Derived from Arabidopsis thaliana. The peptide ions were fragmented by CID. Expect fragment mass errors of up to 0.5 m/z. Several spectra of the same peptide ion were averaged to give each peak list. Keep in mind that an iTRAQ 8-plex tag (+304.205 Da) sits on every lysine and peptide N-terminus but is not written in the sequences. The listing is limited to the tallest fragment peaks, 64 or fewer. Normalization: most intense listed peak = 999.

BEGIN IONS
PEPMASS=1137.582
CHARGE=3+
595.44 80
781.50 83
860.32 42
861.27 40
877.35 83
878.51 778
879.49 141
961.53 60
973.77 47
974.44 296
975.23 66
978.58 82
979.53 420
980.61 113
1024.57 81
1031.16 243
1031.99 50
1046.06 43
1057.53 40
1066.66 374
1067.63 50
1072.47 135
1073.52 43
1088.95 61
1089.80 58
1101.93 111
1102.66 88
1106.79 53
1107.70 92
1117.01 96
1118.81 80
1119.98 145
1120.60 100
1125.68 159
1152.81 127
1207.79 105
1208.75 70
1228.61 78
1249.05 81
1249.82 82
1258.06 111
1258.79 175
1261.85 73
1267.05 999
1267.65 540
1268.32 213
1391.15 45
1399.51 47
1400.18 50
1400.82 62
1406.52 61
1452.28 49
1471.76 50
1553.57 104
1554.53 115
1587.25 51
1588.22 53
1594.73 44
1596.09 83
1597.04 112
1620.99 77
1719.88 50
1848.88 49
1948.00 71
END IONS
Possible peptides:
  AYNSNGLGFGDGYVEVLAATQTPGESGK: 0.90
Share of listed intensity explained: 57%
Bonds covered: 16 of 27
From protein: Glucose-1-phosphate adenylyltransferase large subunit 1, chloroplastic (ADG2, P55229)
Position in protein: 157-184
Protein's organism: Arabidopsis thaliana
Order taken from the database: A1-L7, G8-F9, G10-D11, G12-Y13, G24-E25, G27-K28
Interpreted peaks: y3 at 595.44, y5 at 781.50, y6 at 878.51, y6+i at 879.49, y7-H2O at 961.53, b16²⁺ at 974.44, y7 at 979.53, y7+i at 980.61, b7 at 1024.57, b17²⁺ at 1031.16, b18-H2O²⁺ at 1057.53, b18²⁺ at 1066.66, b19²⁺ at 1101.93, y8 at 1107.70, b20²⁺ at 1152.81, b21-H2O²⁺ at 1207.79, b9 at 1228.61, b22-H2O²⁺ at 1258.06, b22²⁺ at 1267.05, b11 at 1400.82, b26²⁺ at 1452.28, b27-H2O²⁺ at 1471.76, b13 at 1620.99, b14 at 1719.88, b15 at 1848.88, b16 at 1948.00